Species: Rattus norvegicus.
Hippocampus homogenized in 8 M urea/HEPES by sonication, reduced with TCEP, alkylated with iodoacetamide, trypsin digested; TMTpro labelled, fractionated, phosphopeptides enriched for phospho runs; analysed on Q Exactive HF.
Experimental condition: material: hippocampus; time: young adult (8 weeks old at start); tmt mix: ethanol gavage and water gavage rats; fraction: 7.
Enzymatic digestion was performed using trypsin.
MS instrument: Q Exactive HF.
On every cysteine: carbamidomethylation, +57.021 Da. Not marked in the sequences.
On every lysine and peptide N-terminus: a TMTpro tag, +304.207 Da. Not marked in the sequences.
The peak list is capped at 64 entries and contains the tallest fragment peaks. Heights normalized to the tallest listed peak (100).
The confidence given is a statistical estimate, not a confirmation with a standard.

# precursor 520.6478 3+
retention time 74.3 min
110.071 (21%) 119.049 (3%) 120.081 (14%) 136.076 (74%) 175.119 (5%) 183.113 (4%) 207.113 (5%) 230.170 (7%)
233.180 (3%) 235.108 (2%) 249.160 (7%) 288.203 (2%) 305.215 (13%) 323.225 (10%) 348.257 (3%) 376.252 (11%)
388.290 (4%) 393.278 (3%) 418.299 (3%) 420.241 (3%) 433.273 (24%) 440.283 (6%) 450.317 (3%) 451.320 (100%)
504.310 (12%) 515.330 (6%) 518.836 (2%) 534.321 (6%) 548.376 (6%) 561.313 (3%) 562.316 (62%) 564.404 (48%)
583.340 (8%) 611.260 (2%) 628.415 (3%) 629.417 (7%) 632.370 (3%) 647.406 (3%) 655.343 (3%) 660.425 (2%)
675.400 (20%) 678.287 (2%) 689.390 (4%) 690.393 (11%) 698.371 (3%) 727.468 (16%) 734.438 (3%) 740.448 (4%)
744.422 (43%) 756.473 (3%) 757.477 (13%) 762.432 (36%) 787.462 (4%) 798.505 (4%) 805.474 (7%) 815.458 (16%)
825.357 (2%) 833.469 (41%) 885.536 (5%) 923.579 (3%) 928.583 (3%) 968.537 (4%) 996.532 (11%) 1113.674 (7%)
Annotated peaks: {"imm(Y)": 136.076, "int. AY-CO": 207.113, "int. AY": 235.108, "cleaved tag": 305.215, "b1": 433.273, "y1": 451.320, "a2": 534.321, "b2": 562.316, "y2": 564.404, "a3": 647.406, "b3": 675.400, "y3": 727.468, "a4": 734.438, "b4-H2O": 744.422, "b4": 762.432, "y4": 798.505, "a5": 805.474, "b5-H2O": 815.458, "b5": 833.469, "y5": 885.536, "a6": 968.537, "b6": 996.532}
Proposed peptides:
- QELSAYIK 0.99
Modifications: only the fixed ones
Chemical formula: C59[13C]14H120N12[15N]4O20
Theoretical neutral mass: 1558.9216 Da
Share of listed intensity explained: 71%
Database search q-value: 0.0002
From protein: Tetratricopeptide repeat protein 39C (Ttc39c, Q0VGK2)
Order not shown by the fragments: none
Probably mixed in: AQQGLQLQVLR, charge 3, m/z 519.98; its peaks: y1 175.119, y2 288.203, b2 504.310, y4 515.330, y5 628.415, b3 632.370, b4 689.390, y6 756.473